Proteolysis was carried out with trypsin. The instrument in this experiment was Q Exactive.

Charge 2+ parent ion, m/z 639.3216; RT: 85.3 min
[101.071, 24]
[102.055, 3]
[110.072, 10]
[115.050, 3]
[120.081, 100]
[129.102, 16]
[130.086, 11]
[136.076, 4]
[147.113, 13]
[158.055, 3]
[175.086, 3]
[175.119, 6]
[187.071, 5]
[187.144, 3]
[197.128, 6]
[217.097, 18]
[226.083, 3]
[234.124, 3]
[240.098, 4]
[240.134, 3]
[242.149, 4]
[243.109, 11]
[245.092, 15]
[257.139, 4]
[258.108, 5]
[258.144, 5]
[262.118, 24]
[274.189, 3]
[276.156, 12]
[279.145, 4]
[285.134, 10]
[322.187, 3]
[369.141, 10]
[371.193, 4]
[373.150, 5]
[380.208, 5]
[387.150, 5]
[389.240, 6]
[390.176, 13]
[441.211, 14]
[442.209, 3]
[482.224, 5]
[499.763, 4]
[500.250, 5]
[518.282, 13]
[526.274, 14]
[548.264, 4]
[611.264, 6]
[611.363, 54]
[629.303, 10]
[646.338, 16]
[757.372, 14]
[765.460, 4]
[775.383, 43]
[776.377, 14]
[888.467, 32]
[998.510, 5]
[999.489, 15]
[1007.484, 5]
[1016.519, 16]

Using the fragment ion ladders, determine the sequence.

Precursor m/z 639.3216, charge 2+, neutral mass 1276.629 Da.

y series | from C-terminus | start H2O + H+ (19.018):
y1 147.113: +128.095 = K
y2 276.156: +129.043 = E
y3 389.240: +113.084 = L/I
y4 518.282: +129.042 = E
y5 646.338: +128.056 = Q
y6 775.383: +129.045 = E
y7 888.467: +113.084 = L/I
y8 1016.519: +128.052 = Q
Difference between MH+ and the last y ion: 261.12 = a gap that could be F + N

b series, read from the N-terminus, beginning at a proton (1.007):
b2 262.118: +261.111 = a gap that could be F + N
b3 390.176: +128.058 = Q

These singly charged ions give only part of the sequence: [261.111 Da]QLEQELEK. Leu and Ile weigh the same, so both are written L.

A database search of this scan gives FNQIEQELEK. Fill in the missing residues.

FN accounts for the 261.111 gap (calc. 261.111).
The whole peptide comes to 1276.630 Da, against 1276.629 measured.

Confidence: near certain, 99%
Peak annotations: 101.071 [immonium Q], 102.055 [immonium E], 120.081 [immonium F], 129.102 [y1-H2O], 130.086 [y1-NH3], 147.113 [y1], 234.124 [a2], 240.098 [internal EQ-H2O], 242.149 [internal QI], 243.109 [internal NQ], 245.092 [b2-NH3], 258.108 [internal EQ], 258.144 [y2-H2O], 262.118 [b2], 276.156 [y2], 369.141 [internal EQE-H2O], 371.193 [internal QIE], 373.150 [b3-NH3], 387.150 [internal EQE], 389.240 [y3], 390.176 [b3], 499.763 [y8-H2O 2+], 500.250 [y8-NH3 2+], 518.282 [y4], 646.338 [y5], 757.372 [y6-H2O], 775.383 [y6], 888.467 [y7], 998.510 [y8-H2O], 999.489 [y8-NH3], 1016.519 [y8]